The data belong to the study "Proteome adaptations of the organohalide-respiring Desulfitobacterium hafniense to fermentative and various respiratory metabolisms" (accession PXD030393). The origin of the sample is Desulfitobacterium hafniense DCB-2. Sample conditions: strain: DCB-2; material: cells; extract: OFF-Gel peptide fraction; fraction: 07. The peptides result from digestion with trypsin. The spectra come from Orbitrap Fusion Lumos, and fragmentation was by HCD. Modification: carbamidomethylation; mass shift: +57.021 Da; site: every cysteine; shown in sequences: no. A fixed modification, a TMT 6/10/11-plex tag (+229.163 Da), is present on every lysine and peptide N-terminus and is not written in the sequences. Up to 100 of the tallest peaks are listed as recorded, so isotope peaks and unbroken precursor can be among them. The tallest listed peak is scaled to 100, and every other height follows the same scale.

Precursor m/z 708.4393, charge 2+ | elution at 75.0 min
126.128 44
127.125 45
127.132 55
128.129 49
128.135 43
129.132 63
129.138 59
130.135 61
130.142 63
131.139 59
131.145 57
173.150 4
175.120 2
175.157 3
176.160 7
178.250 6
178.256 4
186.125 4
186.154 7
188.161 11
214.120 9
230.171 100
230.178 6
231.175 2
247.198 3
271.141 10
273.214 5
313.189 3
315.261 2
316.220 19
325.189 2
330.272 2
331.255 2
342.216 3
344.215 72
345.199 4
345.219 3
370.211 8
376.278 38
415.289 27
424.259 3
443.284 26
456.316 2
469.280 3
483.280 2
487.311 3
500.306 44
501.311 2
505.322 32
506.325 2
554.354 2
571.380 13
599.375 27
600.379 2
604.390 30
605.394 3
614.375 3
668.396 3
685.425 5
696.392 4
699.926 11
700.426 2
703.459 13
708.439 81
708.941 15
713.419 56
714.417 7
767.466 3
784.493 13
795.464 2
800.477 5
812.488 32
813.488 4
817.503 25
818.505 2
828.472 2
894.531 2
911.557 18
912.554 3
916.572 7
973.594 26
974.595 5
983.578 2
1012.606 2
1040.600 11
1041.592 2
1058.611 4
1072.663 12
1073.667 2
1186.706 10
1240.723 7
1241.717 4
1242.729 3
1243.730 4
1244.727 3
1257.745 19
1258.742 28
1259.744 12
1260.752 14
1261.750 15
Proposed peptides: {"NVGVNVVEK": "firm"}
PTMs: only the fixed ones; Elemental formula: C57[13C]8H112N14[15N]2O18; Share of listed intensity explained: 87%; Bond coverage: 8 of 8; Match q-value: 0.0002; Protein's organism: Desulfitobacterium hafniense; Neutral mass: 1414.864 Da; Residues whose order the peaks leave open: none
Fragment matches: 376.28 = y1 | 505.32 = y2 | 604.39 = y3 | 703.46 = y4 | 817.50 = y5 | 916.57 = y6 | 973.59 = y7 | 1072.66 = y8 | 344.22 = b1 | 443.28 = b2 | 500.31 = b3 | 599.38 = b4 | 713.42 = b5 | 812.49 = b6 | 911.56 = b7 | 1040.60 = b8 | 487.31 = y2-H2O | 800.48 = y5-NH3 | 483.28 = b3-NH3 | 696.39 = b5-NH3 | 795.46 = b6-NH3 | 894.53 = b7-NH3 | 316.22 = a1 | 415.29 = a2 | 571.38 = a4 | 685.43 = a5 | 784.49 = a6 | 1012.61 = a8 | 699.93 = parent-NH3++ | 708.44 = parent++ | 186.13 = internal VN-CO | 214.12 = internal VN | 271.14 = internal GVN | 313.19 = internal VNV | 370.21 = internal VGVN | 230.17 = intact tag | 126.13 = reporter ion | 127.13 = reporter ion | 127.13 = reporter ion | 128.13 = reporter ion | 128.14 = reporter ion | 129.13 = reporter ion | 129.14 = reporter ion | 130.14 = reporter ion | 130.14 = reporter ion | 131.14 = reporter ion | 131.15 = reporter ion | 231.18 = intact tag iso1 | 345.22 = b1 iso1 | 501.31 = b3 iso1 | 506.33 = y2 iso1 | 600.38 = b4 iso1 | 605.39 = y3 iso1 | 700.43 = parent-NH3++ iso1 | 708.94 = parent++ iso1 | 714.42 = b5 iso1 | 813.49 = b6 iso1 | 818.51 = y5 iso1 | 912.55 = b7 iso1 | 974.60 = y7 iso1 | 1073.67 = y8 iso1